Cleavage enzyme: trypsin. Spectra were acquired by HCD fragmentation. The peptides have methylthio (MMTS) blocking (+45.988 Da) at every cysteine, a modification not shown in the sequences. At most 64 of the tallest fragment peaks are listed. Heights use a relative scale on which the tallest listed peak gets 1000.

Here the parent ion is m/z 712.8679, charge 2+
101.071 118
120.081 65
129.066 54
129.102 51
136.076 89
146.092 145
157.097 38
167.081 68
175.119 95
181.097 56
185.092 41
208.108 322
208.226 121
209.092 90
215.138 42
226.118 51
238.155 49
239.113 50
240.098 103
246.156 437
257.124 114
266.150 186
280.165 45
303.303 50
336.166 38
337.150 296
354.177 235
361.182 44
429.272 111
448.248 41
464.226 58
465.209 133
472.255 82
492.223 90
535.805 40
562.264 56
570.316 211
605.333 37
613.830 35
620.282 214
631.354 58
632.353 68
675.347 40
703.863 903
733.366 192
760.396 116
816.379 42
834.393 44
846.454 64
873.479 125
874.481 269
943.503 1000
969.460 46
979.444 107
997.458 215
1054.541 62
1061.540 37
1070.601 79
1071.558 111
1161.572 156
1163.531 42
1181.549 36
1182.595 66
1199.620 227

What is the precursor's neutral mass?
Multiplying (m/z − 1.00728) by 2 gives a neutral mass of 1423.721 Da.

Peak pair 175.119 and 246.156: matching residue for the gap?
Taking the difference yields 71.037, in agreement with alanine (A), residue mass 71.037.

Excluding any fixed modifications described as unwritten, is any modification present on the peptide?
No, none to report.

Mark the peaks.
y8	943.50
precursor-18(2+)	703.86
y2	246.16
b2-18	208.11
b3-17	337.15
b3	354.18
y10	1199.62
y5	620.28
y6	733.37
b10-18	1161.57
b4-17	465.21
a1	101.07
int QQ	257.12
y9	1071.56
y1	175.12
b2-17	209.09
y4	492.22
y8(2+)	472.26
y10-17	1182.60
y7	846.45
y9-17	1054.54
b4-18	464.23
b5-17	562.26
b2	226.12
y3	361.18
b6-17	675.35
b3-18	336.17

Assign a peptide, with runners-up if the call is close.
- QPQQPLLQMDAR (99%)

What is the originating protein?
AT-rich interactive domain-containing protein 3B (Arid3b, Q9Z1N7), residues 15 to 26.

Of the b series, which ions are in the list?
b2 and b3.